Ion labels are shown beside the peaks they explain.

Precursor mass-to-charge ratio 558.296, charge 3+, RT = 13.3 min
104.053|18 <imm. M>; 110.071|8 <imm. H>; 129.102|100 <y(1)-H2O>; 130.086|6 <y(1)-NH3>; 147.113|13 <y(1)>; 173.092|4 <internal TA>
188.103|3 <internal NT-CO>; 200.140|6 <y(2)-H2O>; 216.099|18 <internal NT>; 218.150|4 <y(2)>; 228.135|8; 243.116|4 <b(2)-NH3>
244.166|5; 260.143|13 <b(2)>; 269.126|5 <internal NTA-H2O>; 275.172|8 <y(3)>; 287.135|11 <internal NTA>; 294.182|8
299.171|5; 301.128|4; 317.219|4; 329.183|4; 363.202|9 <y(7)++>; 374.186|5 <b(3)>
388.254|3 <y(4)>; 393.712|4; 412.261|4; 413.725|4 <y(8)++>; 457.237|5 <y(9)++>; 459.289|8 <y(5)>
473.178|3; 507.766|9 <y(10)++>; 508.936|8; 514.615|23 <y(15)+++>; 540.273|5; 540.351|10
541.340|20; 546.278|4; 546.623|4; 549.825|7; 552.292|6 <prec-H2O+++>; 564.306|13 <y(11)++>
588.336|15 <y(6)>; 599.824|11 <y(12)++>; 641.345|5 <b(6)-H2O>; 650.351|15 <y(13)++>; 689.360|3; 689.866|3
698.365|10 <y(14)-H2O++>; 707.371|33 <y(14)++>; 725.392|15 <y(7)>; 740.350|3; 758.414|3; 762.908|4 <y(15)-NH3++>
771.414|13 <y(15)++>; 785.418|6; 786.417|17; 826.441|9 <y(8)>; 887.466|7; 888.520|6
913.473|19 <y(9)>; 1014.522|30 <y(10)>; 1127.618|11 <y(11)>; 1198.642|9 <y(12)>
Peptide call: MKNTALTSTHEALGAK
Chance of being right: 0.99
Also possible: n/a
Mods: none
Formula: C70H121N21O24S
Explained intensity: 76%
Cleavages seen: 15 of 15
Protein: Aminomethyltransferase (gcvT, F0RH85)
Protein positions: 1-16
Protein's organism: Cellulophaga lytica
Neutral mass: 1671.866 Da
Residues the ladder does not order: none

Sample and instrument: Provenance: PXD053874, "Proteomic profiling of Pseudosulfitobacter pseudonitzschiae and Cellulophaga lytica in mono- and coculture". The study covers Cellulophaga lytica and Pseudosulfitobacter pseudonitzschiae. Recorded for this sample: material: cells from agar colonies; medium: RMAR agar (1.2% agar). The protease used was trypsin. Run on Orbitrap Exploris 480, fragmented with HCD.